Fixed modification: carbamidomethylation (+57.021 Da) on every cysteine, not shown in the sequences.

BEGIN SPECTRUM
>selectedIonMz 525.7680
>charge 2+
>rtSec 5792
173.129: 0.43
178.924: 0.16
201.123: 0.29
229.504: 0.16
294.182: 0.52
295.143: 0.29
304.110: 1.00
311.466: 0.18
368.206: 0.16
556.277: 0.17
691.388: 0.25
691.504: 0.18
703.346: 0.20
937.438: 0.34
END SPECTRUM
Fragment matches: {"a2": 173.129, "b2": 201.123, "y2": 294.182, "int(FF)": 295.143, "y4": 556.277, "y5": 703.346, "y7": 937.438}
Candidate: LSFFFDFK, 99%
PTMs: none; Calculated mass: 1049.5222 Da; Cleavages seen: 5 of 7; Protein match: Fatty acid synthase (FASN, Q71SP7); Residues: 144-151; Observed mass: 1049.521 Da

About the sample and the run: The sample comes from Bos taurus. Conditions of this sample: material: anterior pituitary; time: 21 weeks of age. Enzyme used for proteolysis: trypsin. Acquisition details: instrument Q Exactive HF, fragmentation HCD.